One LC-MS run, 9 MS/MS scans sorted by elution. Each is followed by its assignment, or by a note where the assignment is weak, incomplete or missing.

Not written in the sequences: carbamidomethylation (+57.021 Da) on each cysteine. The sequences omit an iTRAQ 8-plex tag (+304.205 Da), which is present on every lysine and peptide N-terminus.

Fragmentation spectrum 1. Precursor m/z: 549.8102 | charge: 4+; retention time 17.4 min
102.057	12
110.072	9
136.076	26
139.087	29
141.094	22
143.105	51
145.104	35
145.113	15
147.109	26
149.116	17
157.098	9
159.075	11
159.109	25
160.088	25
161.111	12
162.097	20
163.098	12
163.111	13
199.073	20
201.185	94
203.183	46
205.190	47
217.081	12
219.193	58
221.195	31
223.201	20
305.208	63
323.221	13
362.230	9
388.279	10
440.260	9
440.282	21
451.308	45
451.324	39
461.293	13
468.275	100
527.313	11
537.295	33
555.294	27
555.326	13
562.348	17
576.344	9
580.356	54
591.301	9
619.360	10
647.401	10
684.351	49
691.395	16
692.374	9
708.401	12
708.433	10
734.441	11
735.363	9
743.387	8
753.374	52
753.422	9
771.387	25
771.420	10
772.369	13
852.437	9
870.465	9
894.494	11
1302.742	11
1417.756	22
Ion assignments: b1 (468.275), y2 (580.356), b4-H2O (753.374), b3 (684.351), y1 (451.324), b2-H2O (537.295), immonium Y (136.076), b4 (771.387), b7 (1417.756), a1 (440.282), y2-H2O (562.348), y3-NH3 (691.395), immonium E (102.057), SVKD internal (734.441), y5 (894.494), b6 (1302.742), a2 (527.313), y3 (708.433), VKD internal (647.401), b5-H2O (852.437), b5 (870.465), a4 (743.387)
Ranked matches:
  YSESVKDAQEK	99%
Monoisotopic mass: 2195.2202 Da | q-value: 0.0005 | Residues whose order the peaks leave open: S2-E3

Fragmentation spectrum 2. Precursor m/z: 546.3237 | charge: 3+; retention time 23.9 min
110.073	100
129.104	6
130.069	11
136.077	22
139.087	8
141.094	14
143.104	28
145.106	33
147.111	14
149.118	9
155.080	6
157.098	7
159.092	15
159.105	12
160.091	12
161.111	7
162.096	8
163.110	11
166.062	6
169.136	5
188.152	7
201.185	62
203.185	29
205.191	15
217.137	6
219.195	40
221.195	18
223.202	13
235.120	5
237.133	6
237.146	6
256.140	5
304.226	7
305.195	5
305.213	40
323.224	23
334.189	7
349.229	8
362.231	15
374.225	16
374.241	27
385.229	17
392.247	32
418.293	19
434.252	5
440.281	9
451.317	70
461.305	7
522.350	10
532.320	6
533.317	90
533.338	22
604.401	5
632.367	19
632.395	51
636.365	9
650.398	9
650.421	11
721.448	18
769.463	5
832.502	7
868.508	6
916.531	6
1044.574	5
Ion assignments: immonium H (110.073), b2 (533.317), y1 (451.317), b3 (632.395), intact tag (305.213), b1 (418.293), y5 (721.448), b4(2+) (385.229), y4 (650.421), y2 (522.350), y6 (868.508), b5 (916.531), b4 (769.463), a3 (604.401), b7 (1044.574)
Ranked matches:
  LDVHFAGAAK	99%
Monoisotopic mass: 1635.9558 Da | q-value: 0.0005 | Residues whose order the peaks leave open: none

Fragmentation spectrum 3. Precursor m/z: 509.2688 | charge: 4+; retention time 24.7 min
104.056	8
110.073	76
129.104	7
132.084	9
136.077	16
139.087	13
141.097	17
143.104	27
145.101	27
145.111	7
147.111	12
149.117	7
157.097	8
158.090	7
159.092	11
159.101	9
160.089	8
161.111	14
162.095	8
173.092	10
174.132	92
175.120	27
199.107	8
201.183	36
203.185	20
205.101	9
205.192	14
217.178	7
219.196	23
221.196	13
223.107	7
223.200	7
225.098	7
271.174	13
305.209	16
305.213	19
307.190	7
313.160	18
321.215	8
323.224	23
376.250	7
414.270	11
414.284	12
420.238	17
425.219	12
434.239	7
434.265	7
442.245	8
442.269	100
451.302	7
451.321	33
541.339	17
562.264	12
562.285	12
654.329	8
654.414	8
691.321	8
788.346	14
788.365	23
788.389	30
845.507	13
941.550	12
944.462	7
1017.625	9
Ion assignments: b1 (442.269), immonium H (110.073), y14-NH3(2+) (788.389), y1 (175.120), y6 (788.365), intact tag (305.213), b2 (541.339), immonium Y (136.077), b2(2+) (271.174), y4 (562.264), b6-H2O (941.550), y3 (425.219), a1 (414.270), y5 (691.321), immonium M (104.056), b3 (654.414), y8 (944.462), y1-NH3 (158.090)
Ranked matches:
  HVIFGTMGVPEHSYR	99%
Monoisotopic mass: 2033.0460 Da | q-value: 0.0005 | Residues whose order the peaks leave open: F4-M7, G8-V9, S13-Y14

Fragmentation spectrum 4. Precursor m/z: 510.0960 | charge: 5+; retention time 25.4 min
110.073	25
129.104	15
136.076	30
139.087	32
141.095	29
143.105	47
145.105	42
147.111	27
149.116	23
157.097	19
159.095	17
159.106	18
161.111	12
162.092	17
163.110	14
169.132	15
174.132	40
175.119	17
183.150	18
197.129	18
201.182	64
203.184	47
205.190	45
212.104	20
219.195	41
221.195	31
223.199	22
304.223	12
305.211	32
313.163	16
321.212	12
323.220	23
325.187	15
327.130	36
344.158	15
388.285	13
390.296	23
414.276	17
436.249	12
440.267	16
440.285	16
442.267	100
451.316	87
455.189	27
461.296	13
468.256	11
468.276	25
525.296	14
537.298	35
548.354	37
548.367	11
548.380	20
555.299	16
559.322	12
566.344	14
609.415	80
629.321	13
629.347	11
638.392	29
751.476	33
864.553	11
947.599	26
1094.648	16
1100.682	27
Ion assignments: y1 (451.316), b2-H2O (537.298), intact tag (305.211), immonium Y (136.076), b4 (1100.682), b1 (468.276), y5(2+) (440.267), a1 (440.285), b2 (555.299), y2 (566.344)
Ranked matches:
  YSLKPNDQILAEDK	90%
Monoisotopic mass: 2545.4520 Da | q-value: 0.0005 | Residues whose order the peaks leave open: L3-K4, P5-I9, L10-E12

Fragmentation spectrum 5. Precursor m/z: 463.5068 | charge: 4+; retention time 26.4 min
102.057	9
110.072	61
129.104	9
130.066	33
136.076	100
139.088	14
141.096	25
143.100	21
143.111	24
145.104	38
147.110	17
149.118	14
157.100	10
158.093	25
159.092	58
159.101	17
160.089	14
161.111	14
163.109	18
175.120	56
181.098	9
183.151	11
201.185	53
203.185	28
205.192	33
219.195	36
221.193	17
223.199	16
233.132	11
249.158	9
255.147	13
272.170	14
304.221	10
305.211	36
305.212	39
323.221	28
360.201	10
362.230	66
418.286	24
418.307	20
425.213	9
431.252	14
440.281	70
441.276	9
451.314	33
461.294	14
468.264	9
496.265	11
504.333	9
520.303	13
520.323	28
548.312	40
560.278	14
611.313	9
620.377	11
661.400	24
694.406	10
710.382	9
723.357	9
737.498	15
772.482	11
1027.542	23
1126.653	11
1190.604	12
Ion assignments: immonium Y (136.076), b1 (362.230), y1 (175.120), y4 (548.312), intact tag (305.211), y1-NH3 (158.093), y5 (661.400), b2 (461.294), b8 (1190.604)
Ranked matches:
  GVFQYSFGLIPYR	90%
Monoisotopic mass: 1850.0034 Da | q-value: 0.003 | Residues whose order the peaks leave open: F3-G8, I10-Y12

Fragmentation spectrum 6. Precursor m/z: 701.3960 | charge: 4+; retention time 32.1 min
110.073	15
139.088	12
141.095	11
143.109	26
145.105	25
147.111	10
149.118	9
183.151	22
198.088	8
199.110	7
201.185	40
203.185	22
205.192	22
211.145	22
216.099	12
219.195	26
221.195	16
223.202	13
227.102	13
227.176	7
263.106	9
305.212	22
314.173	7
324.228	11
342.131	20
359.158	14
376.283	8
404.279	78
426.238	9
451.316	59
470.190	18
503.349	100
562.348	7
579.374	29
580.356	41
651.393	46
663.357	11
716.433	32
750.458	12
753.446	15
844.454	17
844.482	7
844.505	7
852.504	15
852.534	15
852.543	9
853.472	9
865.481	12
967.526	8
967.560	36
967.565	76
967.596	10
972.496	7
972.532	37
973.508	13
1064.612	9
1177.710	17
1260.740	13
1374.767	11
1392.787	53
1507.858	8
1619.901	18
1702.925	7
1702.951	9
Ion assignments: b2 (503.349), b1 (404.279), y1 (451.316), b6 (972.532), y4 (716.433), y3 (579.374), intact tag (305.212), PED internal (342.131), PEDQ internal (470.190), immonium H (110.073), PLL internal (324.228), a1 (376.283), y11 (1507.858), LEA internal (314.173), y3-NH3 (562.348), b5 (844.482)
Ranked matches:
  VVPEDQPLLLEAVEIHHGAK	90%
Monoisotopic mass: 2801.5901 Da | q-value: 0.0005 | Residues whose order the peaks leave open: P3-D5, P7-L9, L10-H16, G18-A19

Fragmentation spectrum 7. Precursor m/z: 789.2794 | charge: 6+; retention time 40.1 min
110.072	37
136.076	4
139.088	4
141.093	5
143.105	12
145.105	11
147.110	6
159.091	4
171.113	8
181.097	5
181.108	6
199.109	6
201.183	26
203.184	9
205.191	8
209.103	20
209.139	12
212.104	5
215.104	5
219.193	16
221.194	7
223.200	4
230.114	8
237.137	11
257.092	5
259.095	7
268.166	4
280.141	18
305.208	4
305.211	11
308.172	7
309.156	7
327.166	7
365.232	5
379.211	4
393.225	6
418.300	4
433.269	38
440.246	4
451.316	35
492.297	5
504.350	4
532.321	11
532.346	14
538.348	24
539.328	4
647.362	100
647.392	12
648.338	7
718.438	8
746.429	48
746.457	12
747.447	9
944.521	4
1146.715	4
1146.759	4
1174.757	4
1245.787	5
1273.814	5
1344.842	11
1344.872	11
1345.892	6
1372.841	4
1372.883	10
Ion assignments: b3 (647.362), b4 (746.429), b1 (433.269), immonium H (110.072), y1 (451.316), y2 (538.348), AH internal (209.103), AAH internal (280.141), intact tag (305.211), GI internal (171.113), a4 (718.438), TQ internal (230.114), PTQ-H2O internal (309.156), PTQ internal (327.166), AHV internal (308.172), LAAH internal (393.225), AH-CO internal (181.108), PTLQ internal (440.246), PGL internal (268.166)
Ranked matches:
  QVDVPTQTGAFGILAAHVPTLQVLRPGLVVVHAEDGTTSK	60%

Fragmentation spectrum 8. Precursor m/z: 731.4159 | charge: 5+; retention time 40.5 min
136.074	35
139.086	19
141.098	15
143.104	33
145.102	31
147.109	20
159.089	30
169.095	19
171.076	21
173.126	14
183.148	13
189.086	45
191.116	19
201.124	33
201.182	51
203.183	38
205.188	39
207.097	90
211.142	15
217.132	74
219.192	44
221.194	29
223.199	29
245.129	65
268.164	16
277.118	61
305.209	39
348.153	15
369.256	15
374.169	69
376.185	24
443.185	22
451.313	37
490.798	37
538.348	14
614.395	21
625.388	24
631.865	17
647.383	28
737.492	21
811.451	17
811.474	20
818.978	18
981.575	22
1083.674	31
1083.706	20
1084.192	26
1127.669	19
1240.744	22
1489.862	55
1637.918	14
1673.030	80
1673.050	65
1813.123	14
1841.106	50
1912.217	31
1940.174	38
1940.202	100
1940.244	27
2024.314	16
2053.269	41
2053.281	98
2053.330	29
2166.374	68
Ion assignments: b9 (1940.202), b10 (2053.281), y2 (207.097), PFE internal (374.169), b11 (2166.374), b6 (1673.050), b8 (1841.106), y2-H2O (189.086), b3(2+) (490.798), a9 (1912.217), DFL internal (376.185), b5 (1240.744), b8(3+) (614.395), b11(2+) (1083.706), b4 (1127.669), PAV internal (268.164), b1(2+) (369.256), AFE internal (348.153)
Ranked matches:
  KQDFLKPAVILPFESTSSAFEVVTS	90%
Monoisotopic mass: 3652.0532 Da | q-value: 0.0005 | Residues whose order the peaks leave open: Q2-D3, P7-A8, P12-V23, T24-S25

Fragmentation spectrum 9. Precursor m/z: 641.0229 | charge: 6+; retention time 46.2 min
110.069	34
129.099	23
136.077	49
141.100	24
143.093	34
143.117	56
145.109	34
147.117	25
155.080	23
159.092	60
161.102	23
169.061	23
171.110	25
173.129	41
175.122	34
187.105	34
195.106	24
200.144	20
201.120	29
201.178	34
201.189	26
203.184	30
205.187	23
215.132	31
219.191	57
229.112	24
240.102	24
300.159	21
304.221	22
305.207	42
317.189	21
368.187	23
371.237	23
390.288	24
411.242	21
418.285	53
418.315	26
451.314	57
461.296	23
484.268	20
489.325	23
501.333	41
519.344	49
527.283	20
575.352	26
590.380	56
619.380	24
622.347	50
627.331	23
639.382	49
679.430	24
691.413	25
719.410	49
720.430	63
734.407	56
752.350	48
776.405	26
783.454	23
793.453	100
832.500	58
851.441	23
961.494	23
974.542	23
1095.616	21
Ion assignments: y8 (793.453), immonium W (159.092), b5 (832.500), WKD internal (734.407), b3 (590.380), y6-NH3 (622.347), b2 (519.344), b4 (719.410), b2-H2O (501.333), y1 (175.122), y8-NH3 (776.405), b8(2+) (783.454), y3-NH3 (411.242)
Ranked matches:
  LTAEIWKDVEGIVGLEQVSSLGDGPPGGPRR	60%

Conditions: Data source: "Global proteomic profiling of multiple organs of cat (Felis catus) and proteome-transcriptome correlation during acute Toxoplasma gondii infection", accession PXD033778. In terms of species, the sample is from Felis catus. Sample conditions: time: 7 days post-infection. The protease here was trypsin. Data acquired on TripleTOF 5600.